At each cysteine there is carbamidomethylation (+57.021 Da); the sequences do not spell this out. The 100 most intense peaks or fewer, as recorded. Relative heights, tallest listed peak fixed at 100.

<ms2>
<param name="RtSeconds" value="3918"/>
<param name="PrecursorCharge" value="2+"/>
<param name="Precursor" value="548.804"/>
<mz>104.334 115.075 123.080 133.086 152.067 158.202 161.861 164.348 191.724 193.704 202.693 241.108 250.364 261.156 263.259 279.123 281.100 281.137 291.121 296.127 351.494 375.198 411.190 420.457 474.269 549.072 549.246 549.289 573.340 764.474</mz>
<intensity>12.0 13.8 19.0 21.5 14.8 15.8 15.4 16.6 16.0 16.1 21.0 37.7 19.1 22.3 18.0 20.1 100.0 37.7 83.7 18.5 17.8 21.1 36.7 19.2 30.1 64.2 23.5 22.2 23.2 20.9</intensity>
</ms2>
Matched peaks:
y2 261.156
y3 375.198
y4 474.269
y5 573.340
b4 411.190
Possible sequences:
  (-17.03)-QLADLVVNNK [99%]
Mods: cyclisation to pyroglutamate on the N-terminus
Matched intensity: 16%
Backbone bonds with an ion: 5 of 9
Protein: RING-type E3 ubiquitin transferase (PBANKA_0704100, A0A509AMI6)
Order not fixed by the main ion series: Q1-D4, N9-K10

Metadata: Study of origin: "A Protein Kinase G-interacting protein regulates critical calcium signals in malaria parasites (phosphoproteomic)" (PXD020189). organism=Plasmodium berghei ANKA. Sample conditions: strain: ANKA. The proteins were cleaved with trypsin. Data acquired on Orbitrap Fusion Lumos.